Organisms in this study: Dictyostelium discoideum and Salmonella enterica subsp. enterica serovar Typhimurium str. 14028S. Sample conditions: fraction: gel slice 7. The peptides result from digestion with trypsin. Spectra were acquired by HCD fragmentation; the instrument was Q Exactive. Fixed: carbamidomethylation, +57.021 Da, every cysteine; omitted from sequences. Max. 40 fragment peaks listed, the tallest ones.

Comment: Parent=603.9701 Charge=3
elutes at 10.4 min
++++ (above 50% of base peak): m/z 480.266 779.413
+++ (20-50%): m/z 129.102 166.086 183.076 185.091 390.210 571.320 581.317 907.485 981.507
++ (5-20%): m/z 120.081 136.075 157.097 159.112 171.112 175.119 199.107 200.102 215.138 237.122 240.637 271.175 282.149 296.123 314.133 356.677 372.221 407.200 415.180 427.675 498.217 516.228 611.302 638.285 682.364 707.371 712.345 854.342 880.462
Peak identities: 157.10: int PS-CO | 171.11: int TP-CO | 175.12: y1 | 183.08: b2-H2O | 185.09: int PS | 199.11: int TP | 215.14: int TI | 240.64: y4++ | 296.12: int PSE-H2O | 314.13: int PSE | 390.21: y7++ | 407.20: int TPAH | 415.18: int PSET | 480.27: y4 | 516.23: int PSETT | 581.32: y5 | 682.36: y6 | 779.41: y7 | 880.46: y8 | 981.51: y9
Putative peptide: (+42.01)-SAPSETTITTPTTPAHR
Confidence: 0.90
Other contenders: none
Chemical formula: C76H124N22O29
Precursor mass error: -1.1 ppm
Explained intensity: 60%
Backbone bonds with an ion: 7 of 16
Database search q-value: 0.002
Species: Dictyostelium discoideum
Observed mass: 1808.888 Da
Order not fixed by the main ion series: S1-I8, P14-H16